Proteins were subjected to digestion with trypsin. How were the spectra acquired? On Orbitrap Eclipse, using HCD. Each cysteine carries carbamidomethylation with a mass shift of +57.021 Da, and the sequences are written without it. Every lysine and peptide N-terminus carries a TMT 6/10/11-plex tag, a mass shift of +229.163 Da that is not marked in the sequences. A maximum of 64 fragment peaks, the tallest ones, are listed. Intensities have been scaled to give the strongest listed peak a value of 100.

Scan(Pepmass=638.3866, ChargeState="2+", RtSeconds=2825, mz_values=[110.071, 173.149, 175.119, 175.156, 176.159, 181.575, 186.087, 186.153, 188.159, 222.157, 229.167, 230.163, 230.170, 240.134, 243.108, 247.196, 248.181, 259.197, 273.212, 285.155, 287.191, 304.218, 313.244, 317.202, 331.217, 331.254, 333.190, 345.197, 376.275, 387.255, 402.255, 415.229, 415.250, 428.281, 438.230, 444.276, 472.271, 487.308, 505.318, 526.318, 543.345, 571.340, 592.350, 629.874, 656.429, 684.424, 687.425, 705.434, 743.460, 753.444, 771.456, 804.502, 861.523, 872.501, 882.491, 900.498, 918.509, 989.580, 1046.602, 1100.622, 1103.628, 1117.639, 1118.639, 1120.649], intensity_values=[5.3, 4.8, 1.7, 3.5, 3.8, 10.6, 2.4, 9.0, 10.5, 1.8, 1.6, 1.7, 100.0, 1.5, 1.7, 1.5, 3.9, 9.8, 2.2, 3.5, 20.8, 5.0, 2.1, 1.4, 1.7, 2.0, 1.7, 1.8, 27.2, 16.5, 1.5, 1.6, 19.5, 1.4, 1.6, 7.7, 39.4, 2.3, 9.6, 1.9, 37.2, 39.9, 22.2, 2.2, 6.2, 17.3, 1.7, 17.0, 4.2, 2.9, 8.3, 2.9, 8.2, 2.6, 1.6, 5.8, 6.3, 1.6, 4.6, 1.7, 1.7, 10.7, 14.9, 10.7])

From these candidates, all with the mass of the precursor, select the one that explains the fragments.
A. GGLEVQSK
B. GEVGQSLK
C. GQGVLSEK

The peptide is GQGVLSEK (C).

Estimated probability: 0.99
Marked peaks: 186.087 is int. QG, 230.170 is intact tag, 259.197 is a1, 285.155 is int. QGV, 287.191 is b1, 376.275 is y1, 387.255 is a2, 415.250 is b2, 444.276 is a3, 472.271 is b3, 487.308 is y2-H2O, 505.318 is y2, 543.345 is a4, 571.340 is b4, 592.350 is y3, 629.874 is precursor-NH3 2+, 656.429 is a5, 684.424 is b5, 687.425 is y4-H2O, 705.434 is y4, 743.460 is a6, 753.444 is b6-H2O, 771.456 is b6, 804.502 is y5, 861.523 is y6, 872.501 is a7, 882.491 is b7-H2O, 900.498 is b7, 989.580 is y7